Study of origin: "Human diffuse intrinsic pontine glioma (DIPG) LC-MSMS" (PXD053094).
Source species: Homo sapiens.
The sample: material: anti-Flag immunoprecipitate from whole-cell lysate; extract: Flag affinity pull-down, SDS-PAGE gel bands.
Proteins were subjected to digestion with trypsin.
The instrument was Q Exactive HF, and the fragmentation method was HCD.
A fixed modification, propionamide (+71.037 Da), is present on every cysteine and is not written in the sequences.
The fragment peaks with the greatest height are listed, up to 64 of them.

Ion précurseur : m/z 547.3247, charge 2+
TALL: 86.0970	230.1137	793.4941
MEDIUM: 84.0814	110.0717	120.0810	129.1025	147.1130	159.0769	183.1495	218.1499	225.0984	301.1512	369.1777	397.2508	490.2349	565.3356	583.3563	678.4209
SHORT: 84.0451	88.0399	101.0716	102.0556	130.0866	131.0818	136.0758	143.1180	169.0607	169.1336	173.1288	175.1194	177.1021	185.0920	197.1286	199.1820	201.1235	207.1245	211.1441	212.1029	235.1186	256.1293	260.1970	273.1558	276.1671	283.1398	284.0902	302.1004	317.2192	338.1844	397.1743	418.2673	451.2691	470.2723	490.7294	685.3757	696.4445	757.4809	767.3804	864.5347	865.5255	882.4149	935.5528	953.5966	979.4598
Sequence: TGAAPIID(-h2o)VVR
Conf.: strong
Alternatives: -
Mods: dehydration on D8
Formula: C49H84N14O14
Calculated monoisotopic mass: 1092.6291 Da
Bond coverage: 7 of 10
Organism: Homo sapiens
Observed mass: 1092.635 Da
Residues whose order the peaks leave open: T1-G2, D8-V10
Assignments: 793.4941 -> y7; 86.0970 -> Imm-L/I; 230.1137 -> b3; 397.2508 -> y7^2+; 159.0769 -> b2; 583.3563 -> y5; 183.1495 -> int(PI-CO); 301.1512 -> b4; 175.1194 -> y1; 696.4445 -> y6; 864.5347 -> y8; 211.1441 -> int(PI); 273.1558 -> a4; 283.1398 -> b4-H2O; 212.1029 -> b3-H2O; 470.2723 -> y4; 131.0818 -> a2